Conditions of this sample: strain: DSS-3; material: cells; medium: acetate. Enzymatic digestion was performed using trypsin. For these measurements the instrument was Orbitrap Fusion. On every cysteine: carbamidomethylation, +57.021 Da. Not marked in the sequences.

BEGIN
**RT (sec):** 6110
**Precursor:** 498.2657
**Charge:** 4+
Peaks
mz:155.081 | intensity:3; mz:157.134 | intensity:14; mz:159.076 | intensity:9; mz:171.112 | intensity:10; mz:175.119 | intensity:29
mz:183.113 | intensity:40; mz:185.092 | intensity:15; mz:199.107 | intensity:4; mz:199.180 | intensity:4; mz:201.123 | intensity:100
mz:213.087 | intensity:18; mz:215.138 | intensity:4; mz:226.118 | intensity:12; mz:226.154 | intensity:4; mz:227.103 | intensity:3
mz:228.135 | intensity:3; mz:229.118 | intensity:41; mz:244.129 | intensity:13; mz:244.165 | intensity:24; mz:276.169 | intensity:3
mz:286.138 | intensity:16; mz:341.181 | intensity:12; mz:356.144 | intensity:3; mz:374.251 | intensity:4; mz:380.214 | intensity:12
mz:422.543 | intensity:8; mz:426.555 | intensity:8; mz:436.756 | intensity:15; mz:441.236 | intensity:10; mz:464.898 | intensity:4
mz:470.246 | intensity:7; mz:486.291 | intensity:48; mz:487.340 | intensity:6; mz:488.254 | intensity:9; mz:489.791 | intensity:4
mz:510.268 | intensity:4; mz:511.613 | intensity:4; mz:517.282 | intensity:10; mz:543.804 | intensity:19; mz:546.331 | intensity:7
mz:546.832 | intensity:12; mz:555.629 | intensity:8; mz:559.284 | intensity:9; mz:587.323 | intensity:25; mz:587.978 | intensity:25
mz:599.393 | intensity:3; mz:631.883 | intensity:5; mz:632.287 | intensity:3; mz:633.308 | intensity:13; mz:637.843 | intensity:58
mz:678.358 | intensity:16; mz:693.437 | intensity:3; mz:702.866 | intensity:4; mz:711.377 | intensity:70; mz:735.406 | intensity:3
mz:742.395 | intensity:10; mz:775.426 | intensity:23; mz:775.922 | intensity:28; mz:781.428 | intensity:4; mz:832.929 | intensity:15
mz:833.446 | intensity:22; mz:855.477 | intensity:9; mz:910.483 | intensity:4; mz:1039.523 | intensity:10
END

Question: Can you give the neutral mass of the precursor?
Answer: In daltons, 1989.034, from (m/z − 1.00728) × 4.

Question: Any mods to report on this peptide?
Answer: No modification to report.

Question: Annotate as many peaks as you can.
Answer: {"y1": 175.119, "int DP-CO": 185.092, "a2": 201.123, "int DP": 213.087, "int LN": 228.135, "b2": 229.118, "int DK": 244.129, "int KF": 276.169, "int PDK": 341.181, "y6++": 380.214, "y7++": 436.756, "y15++++": 441.236, "y8++": 486.291, "y13+++": 517.282, "y9++": 543.804, "y14+++": 555.629, "y10++": 587.323, "y15+++": 587.978, "y11++": 637.843, "y12-NH3++": 702.866, "y12++": 711.377, "y6-NH3": 742.395, "y13++": 775.426, "y13++ iso1": 775.922, "y7-NH3": 855.477}

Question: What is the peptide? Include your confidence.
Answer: LDPDKFTSDVLNSVQRR
Probability correct: 99%